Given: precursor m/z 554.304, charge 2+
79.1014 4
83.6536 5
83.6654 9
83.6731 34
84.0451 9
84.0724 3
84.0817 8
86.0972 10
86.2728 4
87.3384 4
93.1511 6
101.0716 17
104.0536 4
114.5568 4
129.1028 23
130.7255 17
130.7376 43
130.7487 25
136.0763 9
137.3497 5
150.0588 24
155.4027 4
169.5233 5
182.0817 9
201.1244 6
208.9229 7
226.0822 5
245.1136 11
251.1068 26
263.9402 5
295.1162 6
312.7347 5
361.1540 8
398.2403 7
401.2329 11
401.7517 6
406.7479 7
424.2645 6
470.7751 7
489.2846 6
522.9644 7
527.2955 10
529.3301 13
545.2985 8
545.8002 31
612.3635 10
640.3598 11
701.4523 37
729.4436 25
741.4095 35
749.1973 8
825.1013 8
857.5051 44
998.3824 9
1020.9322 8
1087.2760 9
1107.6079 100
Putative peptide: RLMKTVQTM, 99%
Modifications: none
Elemental formula: C46H86N14O13S2
Calculated mass: 1106.5940 Da
Protein: Regulator of G-protein signaling 3 (RGS3, P49796)
Neutral mass: 1106.593 Da
Order not fixed by the main ion series: R1-M3, T5-V6
Marked peaks: [(150.0588, "y1+"), (251.1068, "y2+"), (401.2329, "b3+"), (529.3301, "b4+"), (729.4436, "b6+"), (857.5051, "b7+"), (361.1540, "y3-H2O+"), (612.3635, "b5-H2O+"), (470.7751, "b8-H2O++"), (701.4523, "a6+"), (545.2985, "p-H2O++"), (1107.6079, "p+"), (84.0451, "Q-NH3 immonium"), (84.0817, "K-NH3 immonium"), (86.0972, "L/I immonium"), (101.0716, "Q immonium"), (104.0536, "M immonium")]

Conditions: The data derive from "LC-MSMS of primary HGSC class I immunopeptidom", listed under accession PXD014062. The material is from Homo sapiens. Sample details: material: ovarian tumor tissue; clinical group: high-grade serous ovarian carcinoma; extract: MHC class I immunoprecipitated peptides (W6/32). Enzyme: none (no digestion step). Measurements were performed with Q Exactive HF as the instrument.